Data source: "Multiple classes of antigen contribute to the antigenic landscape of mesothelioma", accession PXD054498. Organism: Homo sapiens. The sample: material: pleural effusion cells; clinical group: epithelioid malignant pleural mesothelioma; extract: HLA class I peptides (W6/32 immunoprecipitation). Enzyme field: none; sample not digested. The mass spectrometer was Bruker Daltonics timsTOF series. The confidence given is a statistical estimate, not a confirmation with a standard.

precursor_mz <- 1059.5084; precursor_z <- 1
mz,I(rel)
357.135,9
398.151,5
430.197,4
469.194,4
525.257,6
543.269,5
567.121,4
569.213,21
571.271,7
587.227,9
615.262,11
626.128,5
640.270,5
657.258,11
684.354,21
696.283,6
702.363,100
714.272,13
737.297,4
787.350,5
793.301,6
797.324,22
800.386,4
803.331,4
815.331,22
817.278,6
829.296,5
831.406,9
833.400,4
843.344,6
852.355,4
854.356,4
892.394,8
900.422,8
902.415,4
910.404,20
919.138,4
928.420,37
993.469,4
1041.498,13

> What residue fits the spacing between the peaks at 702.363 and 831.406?
The difference is 129.043, which corresponds to glutamate (E), residue mass 129.043.

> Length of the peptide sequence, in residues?
It contains 10 residues.

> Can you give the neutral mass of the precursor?
In daltons, 1058.501, from (m/z − 1.00728) × 1.

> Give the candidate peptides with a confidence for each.
VEEPSDGTIL [0.99]

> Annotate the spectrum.
702.363 [y7]; 928.420 [b9]; 815.331 [b8]; 797.324 [b8-H2O]; 684.354 [y7-H2O]; 910.404 [b9-H2O]; 714.272 [b7]; 1041.498 [precursor-H2O]; 657.258 [b6]; 831.406 [y8]; 357.135 [int PSDG]; 900.422 [a9]; 571.271 [int PSDGTI]; 696.283 [b7-H2O]; 787.350 [a8]

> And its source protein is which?
Platelet-derived growth factor C (PDGFC, Q9NRA1), residues 111 to 120.

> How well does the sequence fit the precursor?
That is an error of -11.4 ppm, since the calculated m/z is 1059.5204.

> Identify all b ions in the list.
b6, b7, b8 and b9.